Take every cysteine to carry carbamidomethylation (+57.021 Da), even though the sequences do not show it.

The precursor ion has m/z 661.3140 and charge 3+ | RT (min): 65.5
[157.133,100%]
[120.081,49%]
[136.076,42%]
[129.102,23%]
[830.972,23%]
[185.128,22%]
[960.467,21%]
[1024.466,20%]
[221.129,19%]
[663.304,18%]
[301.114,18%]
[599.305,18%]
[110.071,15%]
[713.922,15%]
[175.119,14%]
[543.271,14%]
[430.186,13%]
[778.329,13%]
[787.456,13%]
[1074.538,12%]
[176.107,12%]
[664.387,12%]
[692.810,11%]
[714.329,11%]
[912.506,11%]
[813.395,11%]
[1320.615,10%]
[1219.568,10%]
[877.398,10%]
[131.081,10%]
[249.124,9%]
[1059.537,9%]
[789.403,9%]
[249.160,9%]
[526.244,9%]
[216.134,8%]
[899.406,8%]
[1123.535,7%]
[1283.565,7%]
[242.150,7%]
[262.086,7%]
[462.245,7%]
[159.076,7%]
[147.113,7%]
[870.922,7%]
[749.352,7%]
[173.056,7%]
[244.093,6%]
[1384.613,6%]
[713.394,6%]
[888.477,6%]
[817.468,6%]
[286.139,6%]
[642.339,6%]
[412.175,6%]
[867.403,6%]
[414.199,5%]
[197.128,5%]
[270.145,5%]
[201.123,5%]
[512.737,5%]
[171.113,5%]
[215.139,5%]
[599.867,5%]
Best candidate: AIGDQLTCVFVDHGFM(ox)R - 99%
Calculated mass: 1980.9186 Da; Mass error: +0.8 ppm; Share of listed intensity explained: 61%; Cleavages seen: 12 of 16
Peaks accounted for: imm. H 110.071; imm. F 120.081; a2 157.133; internal-IG 171.113; internal-GD 173.056; y1 175.119; b2 185.128; internal-LT-18 197.128; internal-LT 215.139; b3 242.150; internal-DQ 244.093; internal-TC 262.086; internal-IGD 286.139; internal-GDQ 301.114; internal-IGDQ 414.199; y4-64 462.245; y8(2+) 512.737; y4 526.244; y5-64 599.305; y5 663.304; y11(2+) 692.810; y6-64 714.329; y12(2+) 749.352; y6 778.329; y7-64 813.395; y15-64(2+) 867.403; y7 877.398; y15(2+) 899.406; y8-64 960.467; y8 1024.466; y9-64 1059.537; y9 1123.535; y10-64 1219.568; y10 1283.565; y11-64 1320.615; y11 1384.613

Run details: Proteolysis: trypsin. Acquisition details: instrument Orbitrap Exploris 480, fragmentation HCD.